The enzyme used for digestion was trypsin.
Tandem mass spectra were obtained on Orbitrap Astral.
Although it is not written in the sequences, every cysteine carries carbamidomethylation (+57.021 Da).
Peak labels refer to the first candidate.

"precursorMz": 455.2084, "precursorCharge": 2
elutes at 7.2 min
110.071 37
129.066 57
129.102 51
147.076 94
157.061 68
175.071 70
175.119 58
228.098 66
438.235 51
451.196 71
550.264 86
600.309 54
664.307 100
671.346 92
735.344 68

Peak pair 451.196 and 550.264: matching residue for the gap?
The difference is 99.068, which corresponds to valine (V), residue mass 99.068.

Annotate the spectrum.
mz,ion
175.119,y1+ +R
451.196,y3+ +M[Oxidation]E
550.264,y4+ +V
664.307,y5+ +N
735.344,y6+ +A
175.071,b2+ +SS
600.309,y5-CH4SO+
671.346,y6-CH4SO+
157.061,b2-H2O+
228.098,b3-H2O+
147.076,a2+

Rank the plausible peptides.
  SSANVM[Oxidation]ER - 0.99

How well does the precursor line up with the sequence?
The calculated m/z is 455.2084, so the error is +0.1 ppm.

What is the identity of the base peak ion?
The peak at m/z 664.307 comes from y5+, that is, the last 5 residues (NVMER), charge 1+.